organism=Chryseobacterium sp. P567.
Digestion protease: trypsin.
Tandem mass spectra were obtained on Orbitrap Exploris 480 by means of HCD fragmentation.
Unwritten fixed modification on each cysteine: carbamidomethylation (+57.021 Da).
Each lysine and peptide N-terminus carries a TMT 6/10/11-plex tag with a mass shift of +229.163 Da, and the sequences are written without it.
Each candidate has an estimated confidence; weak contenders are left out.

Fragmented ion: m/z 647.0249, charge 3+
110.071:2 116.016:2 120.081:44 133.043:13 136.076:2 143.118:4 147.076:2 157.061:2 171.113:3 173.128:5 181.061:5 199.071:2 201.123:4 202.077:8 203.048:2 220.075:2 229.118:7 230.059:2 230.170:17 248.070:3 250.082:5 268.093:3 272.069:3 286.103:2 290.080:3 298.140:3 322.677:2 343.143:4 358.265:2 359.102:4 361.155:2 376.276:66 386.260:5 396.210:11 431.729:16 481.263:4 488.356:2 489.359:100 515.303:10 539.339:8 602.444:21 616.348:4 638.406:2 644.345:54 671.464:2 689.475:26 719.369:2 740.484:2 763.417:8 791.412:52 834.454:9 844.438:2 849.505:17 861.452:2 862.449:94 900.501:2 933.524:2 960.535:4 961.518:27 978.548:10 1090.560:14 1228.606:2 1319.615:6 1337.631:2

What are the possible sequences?
GVEEFAVECSILK
Probability: 99%

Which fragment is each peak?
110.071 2 ?
116.016 2 ?
120.081 44 imm F
133.043 13 imm C(cam)
136.076 2 ?
143.118 4 internal AV-CO
147.076 2 ?
157.061 2 ?
171.113 3 internal AV
173.128 5 internal SI-CO
181.061 5 ?
199.071 2 ?
201.123 4 internal SI
202.077 8 ?
203.048 2 ?
220.075 2 internal CS-CO
229.118 7 internal VE
230.059 2 internal CS-H2O
230.170 17 intact tag
248.070 3 internal CS
250.082 5 ?
268.093 3 ?
272.069 3 internal EC-H2O
286.103 2 ?
290.080 3 internal EC
298.140 3 ?
322.677 2 ?
343.143 4 internal CSI-H2O
358.265 2 a2+
359.102 4 ?
361.155 2 internal CSI
376.276 66 y1+
386.260 5 b2+
396.210 11 ?
431.729 16 ?
481.263 4 y6-NH3++
488.356 2 ?
489.359 100 y2+
515.303 10 b3+
539.339 8 ?
602.444 21 y3+
616.348 4 a4+
638.406 2 ?
644.345 54 b4+
671.464 2 y4-H2O+
689.475 26 y4+
719.369 2 ?
740.484 2 ?
763.417 8 a5+
791.412 52 b5+
834.454 9 a6+
844.438 2 b6-H2O+
849.505 17 y5+
861.452 2 ?
862.449 94 b6+
900.501 2 ?
933.524 2 a7+
960.535 4 y6-H2O+
961.518 27 b7+
978.548 10 y6+
1090.560 14 b8+
1228.606 2 ?
1319.615 6 b10-H2O+
1337.631 2 b10+

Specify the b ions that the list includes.
b2, b3, b4, b5, b6, b7, b8 and b10.

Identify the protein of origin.
Acyl-CoA dehydrogenase (AOB46_11040, A0A0N1KSR3, Chryseobacterium indologenes), residues 352 to 364; the same sequence is also encoded elsewhere (other genes: 5).

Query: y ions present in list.
y1, y2, y3, y4, y5 and y6.